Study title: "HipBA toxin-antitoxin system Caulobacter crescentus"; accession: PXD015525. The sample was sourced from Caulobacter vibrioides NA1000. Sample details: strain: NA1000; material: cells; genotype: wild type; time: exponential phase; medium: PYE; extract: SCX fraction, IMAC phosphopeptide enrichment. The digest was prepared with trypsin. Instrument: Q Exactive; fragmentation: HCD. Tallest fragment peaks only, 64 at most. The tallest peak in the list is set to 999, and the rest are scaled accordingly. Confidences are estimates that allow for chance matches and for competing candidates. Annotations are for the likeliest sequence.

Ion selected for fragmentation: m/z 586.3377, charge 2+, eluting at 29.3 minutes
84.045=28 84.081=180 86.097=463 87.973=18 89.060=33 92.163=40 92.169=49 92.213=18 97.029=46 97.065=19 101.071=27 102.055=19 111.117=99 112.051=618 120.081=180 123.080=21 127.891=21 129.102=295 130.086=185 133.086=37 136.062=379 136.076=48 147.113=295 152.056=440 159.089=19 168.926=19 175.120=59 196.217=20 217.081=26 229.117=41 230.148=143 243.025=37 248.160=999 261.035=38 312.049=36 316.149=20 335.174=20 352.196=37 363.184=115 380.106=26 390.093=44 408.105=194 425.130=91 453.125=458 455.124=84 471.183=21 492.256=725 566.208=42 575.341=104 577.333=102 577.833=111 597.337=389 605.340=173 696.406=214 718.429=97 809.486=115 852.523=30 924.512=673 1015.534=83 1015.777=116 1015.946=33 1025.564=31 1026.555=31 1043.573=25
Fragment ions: {"147.113": "y1", "248.160": "y2", "363.184": "y3", "575.341": "y5", "597.337": "b5", "696.406": "b6", "809.486": "b7", "924.512": "b8", "1025.564": "b9", "129.102": "y1-H2O", "130.086": "y1-NH3", "230.148": "y2-H2O", "352.196": "b3-NH3", "577.333": "precursor-H2O(2+)", "217.081": "int DT", "229.117": "int LD", "84.081": "Imm-K-NH3", "86.097": "Imm-L/I", "577.833": "precursor-H2O(2+) M+1"}
Best hit: [Formyl]-RALLDVLDTK (70%)
Neutral mass: 1170.661 Da